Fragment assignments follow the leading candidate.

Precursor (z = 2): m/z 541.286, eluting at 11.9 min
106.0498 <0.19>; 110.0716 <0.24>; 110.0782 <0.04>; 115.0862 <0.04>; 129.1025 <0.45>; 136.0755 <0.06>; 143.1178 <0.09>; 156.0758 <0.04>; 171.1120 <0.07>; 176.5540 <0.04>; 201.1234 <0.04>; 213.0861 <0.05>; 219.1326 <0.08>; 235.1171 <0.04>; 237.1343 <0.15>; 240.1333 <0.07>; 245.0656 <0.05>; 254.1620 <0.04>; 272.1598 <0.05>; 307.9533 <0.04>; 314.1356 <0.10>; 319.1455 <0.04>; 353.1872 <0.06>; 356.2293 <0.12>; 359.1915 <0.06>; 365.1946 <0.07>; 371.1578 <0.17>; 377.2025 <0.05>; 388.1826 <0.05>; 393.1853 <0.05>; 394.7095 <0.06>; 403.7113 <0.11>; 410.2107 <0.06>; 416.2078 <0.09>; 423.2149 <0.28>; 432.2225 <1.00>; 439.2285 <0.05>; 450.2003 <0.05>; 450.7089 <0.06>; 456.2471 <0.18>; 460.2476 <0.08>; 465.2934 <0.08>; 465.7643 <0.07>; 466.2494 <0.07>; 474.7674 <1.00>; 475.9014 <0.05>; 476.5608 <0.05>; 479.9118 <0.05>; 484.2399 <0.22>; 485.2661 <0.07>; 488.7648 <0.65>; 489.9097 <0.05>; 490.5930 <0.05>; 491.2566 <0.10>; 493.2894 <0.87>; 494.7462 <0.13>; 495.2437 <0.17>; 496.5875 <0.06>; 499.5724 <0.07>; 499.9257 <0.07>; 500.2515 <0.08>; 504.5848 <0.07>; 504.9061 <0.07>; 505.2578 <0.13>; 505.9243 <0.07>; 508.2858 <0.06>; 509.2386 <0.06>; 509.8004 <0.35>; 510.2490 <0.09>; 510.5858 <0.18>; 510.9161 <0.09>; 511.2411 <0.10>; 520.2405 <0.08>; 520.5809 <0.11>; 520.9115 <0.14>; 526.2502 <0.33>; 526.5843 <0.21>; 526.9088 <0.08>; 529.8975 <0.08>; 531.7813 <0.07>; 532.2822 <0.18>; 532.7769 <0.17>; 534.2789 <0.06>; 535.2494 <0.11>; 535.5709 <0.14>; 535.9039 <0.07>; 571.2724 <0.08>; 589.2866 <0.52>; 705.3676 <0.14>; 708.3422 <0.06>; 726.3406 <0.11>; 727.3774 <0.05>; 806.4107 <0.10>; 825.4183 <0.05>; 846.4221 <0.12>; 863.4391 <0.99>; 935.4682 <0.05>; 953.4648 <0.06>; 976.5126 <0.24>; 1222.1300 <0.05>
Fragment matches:
106.0498 → y1
219.1326 → y2
377.2025 → y4
589.2866 → y6
726.3406 → y7
825.4183 → y8
953.4648 → y9
356.2293 → b3
493.2894 → b4
705.3676 → b6
353.1872 → b6++
806.4107 → b7
403.7113 → b7++
863.4391 → b8
432.2225 → b8++
976.5126 → b9
488.7648 → b9++
201.1234 → y2-H2O
359.1915 → y4-H2O
571.2724 → y6-H2O
935.4682 → y9-H2O
240.1333 → b2-NH3
394.7095 → b7-H2O++
423.2149 → b8-H2O++
465.2934 → a4
532.2822 → p-H2O++
532.7769 → p-NH3++
143.1178 → internal-GI-CO
171.1120 → internal-GI
213.0861 → internal-PD
235.1171 → internal-HP
237.1343 → internal-VH
272.1598 → internal-TGI
314.1356 → internal-PDT
365.1946 → internal-QVH
371.1578 → internal-PDTG
484.2399 → internal-PDTGI
110.0716 → Imm-H
Call: KQVHPDTGIS 99%
Chemical formula: C46H76N14O16; Intensity explained: 53%

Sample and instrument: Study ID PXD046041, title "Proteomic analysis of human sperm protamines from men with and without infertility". The sample comes from Homo sapiens. Sample details: material: sperm; extract: acid-extracted protamines, gel bands of protamine 1 and 2. The protease used was chymotrypsin. The instrument used was Orbitrap Fusion Lumos.